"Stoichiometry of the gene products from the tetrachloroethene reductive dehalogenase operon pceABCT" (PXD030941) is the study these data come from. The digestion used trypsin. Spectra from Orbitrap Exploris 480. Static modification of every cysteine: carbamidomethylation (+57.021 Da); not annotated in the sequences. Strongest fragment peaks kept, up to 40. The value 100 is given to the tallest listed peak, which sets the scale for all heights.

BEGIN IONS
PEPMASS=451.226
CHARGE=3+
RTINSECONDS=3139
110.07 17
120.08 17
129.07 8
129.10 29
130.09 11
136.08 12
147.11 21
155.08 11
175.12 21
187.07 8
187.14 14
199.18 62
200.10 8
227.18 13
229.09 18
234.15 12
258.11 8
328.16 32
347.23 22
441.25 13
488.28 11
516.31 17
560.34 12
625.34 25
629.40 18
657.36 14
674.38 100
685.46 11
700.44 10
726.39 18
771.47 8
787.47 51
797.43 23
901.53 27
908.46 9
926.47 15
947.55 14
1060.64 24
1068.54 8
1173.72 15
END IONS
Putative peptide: PGEAAEATHELAR, probability 99%
Elemental formula: C56H90N18O21 | Monoisotopic mass: 1350.6528 Da | Matched intensity: 21% | Cleavages seen: 8 of 12 | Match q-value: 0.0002 | Measured neutral mass: 1350.656 Da | Peptide ends: one end was not made by the enzyme | Order taken from the database: P1-G2, E10-A12
Ion assignments:
625.34 y5
797.43 y7
175.12 y1
726.39 y6
110.07 H immonium
926.47 y8
488.28 y4
155.08 b2
908.46 y8-18
258.11 int. GEA
1068.54 y10